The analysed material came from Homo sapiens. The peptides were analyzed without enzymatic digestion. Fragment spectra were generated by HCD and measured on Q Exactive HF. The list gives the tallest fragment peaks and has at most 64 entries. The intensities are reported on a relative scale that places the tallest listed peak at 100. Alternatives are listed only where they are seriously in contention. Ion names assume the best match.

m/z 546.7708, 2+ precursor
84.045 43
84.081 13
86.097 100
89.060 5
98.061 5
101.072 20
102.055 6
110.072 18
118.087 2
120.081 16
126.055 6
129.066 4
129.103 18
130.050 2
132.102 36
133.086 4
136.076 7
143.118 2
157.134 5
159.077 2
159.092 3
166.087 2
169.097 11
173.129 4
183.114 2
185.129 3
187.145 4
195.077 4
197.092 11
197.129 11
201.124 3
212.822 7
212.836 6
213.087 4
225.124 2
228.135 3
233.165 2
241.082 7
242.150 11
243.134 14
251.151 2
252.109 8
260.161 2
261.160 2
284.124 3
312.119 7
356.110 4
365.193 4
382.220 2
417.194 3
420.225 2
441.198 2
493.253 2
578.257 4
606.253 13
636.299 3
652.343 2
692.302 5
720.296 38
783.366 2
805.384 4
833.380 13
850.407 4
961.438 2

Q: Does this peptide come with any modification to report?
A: Yes, it bears cyclisation to pyroglutamate on the N-terminus.

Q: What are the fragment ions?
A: 132.102 y1, 260.161 y2, 241.082 b2, 356.110 b3, 606.253 b5, 720.296 b6, 833.380 b7, 417.194 b7++, 961.438 b8, 242.150 y2-H2O, 243.134 y2-NH3, 84.045 a1, 213.087 a2, 578.257 a5, 692.302 a6, 805.384 a7, 228.135 int. NL, 251.151 int. IH, 252.109 int. HN, 365.193 int. IHN, 493.253 int. HNLQ, 86.097 imm. L/I, 101.072 imm. Q, 102.055 imm. E, 110.072 imm. H

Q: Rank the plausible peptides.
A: (pyro)-QEDIHNLQL
Assignment confidence: 0.99
Alternatives: -

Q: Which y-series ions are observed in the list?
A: y1 and y2.

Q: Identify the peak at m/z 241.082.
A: m/z 241.082 corresponds to b2, i.e. the first 2 residues (QE), charge 1+.

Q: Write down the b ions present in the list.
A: b2, b3, b5, b6, b7 and b8.